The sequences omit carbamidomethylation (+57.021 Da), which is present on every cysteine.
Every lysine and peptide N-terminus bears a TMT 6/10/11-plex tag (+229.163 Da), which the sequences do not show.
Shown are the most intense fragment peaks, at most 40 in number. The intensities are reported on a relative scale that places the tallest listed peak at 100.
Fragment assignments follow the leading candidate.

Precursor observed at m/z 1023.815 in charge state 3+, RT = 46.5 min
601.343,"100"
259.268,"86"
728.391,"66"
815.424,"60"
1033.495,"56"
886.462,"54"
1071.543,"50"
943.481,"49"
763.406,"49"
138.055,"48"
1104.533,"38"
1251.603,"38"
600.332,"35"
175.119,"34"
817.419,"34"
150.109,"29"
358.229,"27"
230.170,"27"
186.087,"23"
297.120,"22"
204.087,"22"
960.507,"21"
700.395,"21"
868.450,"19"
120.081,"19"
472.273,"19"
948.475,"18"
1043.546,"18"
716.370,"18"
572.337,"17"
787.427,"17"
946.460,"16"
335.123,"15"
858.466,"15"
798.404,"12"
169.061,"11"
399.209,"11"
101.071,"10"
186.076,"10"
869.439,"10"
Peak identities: 175.119 (y(1) +R) | 601.343 (y(5)) | 716.370 (y(6) +D) | 817.419 (y(7) +T) | 946.460 (y(8) +E) | 1033.495 (y(9) +S) | 1104.533 (y(10) +A) | 1251.603 (y(11) +F) | 358.229 (b(1) +Q) | 472.273 (b(2) +N) | 600.332 (b(3) +Q) | 728.391 (b(4) +Q) | 815.424 (b(5) +S) | 886.462 (b(6) +A) | 943.481 (b(7) +G) | 1071.543 (b(8) +Q) | 798.404 (b(5)-17) | 868.450 (b(6)-18) | 869.439 (b(6)-17) | 572.337 (a(3)) | 700.395 (a(4)) | 787.427 (a(5)) | 858.466 (a(6)) | 1043.546 (a(8)) | 186.087 (int GQ) | 101.071 (imm(Q)) | 120.081 (imm(F)) | 230.170 (cleaved tag)
Shortlist:
  QNQQSAGQQGQFGTEFASETDAQQVR: 0.99
Formula: C124[13C]4H198N39[15N]O48
Intensity explained: 72%
Backbone bonds with an ion: 16 of 25
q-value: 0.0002
Taxon: Bacillus subtilis
Neutral mass: 3068.423 Da
Residues the ladder does not order: Q9-E15, A22-V25

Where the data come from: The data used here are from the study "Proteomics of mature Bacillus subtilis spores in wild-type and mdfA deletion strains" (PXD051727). The sample analysed here came from Bacillus subtilis PY79. Conditions of this sample: strain: PY79; material: mature spores; extract: high pH reversed-phase peptide fraction; fraction: 1. Protease for the digest: trypsin. Instrument for these spectra: Orbitrap Fusion.